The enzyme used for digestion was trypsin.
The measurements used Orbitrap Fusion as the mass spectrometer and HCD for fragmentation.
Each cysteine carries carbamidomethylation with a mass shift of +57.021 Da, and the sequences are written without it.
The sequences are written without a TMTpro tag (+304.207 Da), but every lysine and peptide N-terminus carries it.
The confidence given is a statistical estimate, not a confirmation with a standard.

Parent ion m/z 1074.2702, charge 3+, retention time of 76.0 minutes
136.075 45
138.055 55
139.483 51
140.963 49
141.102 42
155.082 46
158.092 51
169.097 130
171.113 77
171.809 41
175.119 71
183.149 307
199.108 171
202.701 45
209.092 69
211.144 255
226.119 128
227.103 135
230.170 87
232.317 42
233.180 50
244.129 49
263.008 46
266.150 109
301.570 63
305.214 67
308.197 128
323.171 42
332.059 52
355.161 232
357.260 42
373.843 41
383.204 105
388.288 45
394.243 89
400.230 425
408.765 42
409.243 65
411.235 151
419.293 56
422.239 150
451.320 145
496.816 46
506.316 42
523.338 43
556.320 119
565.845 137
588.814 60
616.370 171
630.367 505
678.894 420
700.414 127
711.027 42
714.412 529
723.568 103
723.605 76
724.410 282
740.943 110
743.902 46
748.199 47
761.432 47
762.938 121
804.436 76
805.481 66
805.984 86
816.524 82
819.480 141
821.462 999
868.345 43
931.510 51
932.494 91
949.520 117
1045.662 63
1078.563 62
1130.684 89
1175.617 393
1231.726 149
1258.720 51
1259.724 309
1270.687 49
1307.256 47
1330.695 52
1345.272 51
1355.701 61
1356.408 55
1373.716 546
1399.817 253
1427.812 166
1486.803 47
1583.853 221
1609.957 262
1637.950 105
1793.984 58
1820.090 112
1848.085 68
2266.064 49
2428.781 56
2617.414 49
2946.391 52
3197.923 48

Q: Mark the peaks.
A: y1 at 175.119, y3 at 400.230, y5 at 556.320, y7 at 724.410, y8 at 821.462, y8^2 at 411.235, y10 at 1078.563, y11 at 1175.617, y13 at 1373.716, y14 at 1486.803, y14^2 at 743.902, y15 at 1583.853, y17 at 1793.984, b4 at 816.524, b4^2 at 408.765, b8 at 1130.684, b8^2 at 565.845, b9 at 1259.724, b9^2 at 630.367, b10^2 at 678.894, b11 at 1427.812, b11^2 at 714.412, b12^2 at 762.938, b13 at 1637.950, b13^2 at 819.480, b15 at 1848.085, y1-NH3 at 158.092, y3-NH3 at 383.204, y8-NH3 at 804.436, y9-H2O at 932.494, y13-H2O at 1355.701, a9 at 1231.726, a11 at 1399.817, a13 at 1609.957, a15 at 1820.090, internal-PA-CO at 141.102, internal-PA at 169.097, internal-LG at 171.113, internal-PL-CO at 183.149, internal-PT at 199.108, internal-EP-H2O at 209.092, internal-PL at 211.144, internal-PQ at 226.119, internal-EP at 227.103, internal-PAP at 266.150, internal-PLP at 308.197, internal-PPAG at 323.171, internal-PQE at 355.161, internal-PLPT at 409.243, internal-PPAGV at 422.239, intact tag at 305.214

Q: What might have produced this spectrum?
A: RLLEGSLGEPAPLPLPTPQEPPAGVPQR
ID confidence: good, 95%
Alternative assignments: nothing close